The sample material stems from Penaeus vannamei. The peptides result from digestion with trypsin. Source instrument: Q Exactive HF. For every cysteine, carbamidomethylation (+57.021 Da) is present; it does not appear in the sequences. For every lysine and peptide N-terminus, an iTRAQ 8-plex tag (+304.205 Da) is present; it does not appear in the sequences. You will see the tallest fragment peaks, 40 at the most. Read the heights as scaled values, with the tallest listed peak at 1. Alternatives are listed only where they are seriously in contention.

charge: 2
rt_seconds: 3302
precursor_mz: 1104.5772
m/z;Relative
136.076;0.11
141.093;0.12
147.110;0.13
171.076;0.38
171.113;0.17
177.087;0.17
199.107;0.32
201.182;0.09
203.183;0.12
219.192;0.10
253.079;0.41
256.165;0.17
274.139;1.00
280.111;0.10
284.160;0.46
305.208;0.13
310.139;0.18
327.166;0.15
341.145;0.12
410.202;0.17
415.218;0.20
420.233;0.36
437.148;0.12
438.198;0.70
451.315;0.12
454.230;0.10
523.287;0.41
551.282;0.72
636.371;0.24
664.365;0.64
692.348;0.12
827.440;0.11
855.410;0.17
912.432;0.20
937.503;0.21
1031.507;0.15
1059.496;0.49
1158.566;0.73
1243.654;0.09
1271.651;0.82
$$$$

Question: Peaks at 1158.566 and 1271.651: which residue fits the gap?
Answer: They sit 113.085 apart, and that matches leucine or isoleucine (L/I) (residue mass 113.084).

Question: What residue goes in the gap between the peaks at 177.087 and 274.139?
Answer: With a residue mass of 97.053, proline (P) matches the gap of 97.052.

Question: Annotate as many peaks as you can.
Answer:
y2 +TG	177.087
y3 +P	274.139
y9	937.503
b1 +D	420.233
b4 +TGN	692.348
b5 +Y	855.410
b6 +G	912.432
b7 +F	1059.496
b8 +V	1158.566
b9 +L	1271.651
a7	1031.507
a9	1243.654
int(PPD)	310.139
int(PDQ)	341.145
int(PPDQ)	438.198
int(PDQI)	454.230
int(PPDQI)	551.282
int(PPDQII)	664.365
immonium Y	136.076

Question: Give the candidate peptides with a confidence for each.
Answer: DTGNYGFVLPPDQIIPTG
Posterior probability: 99%

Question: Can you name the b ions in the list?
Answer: b1, b4, b5, b6, b7, b8 and b9.

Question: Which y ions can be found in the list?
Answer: y2, y3 and y9.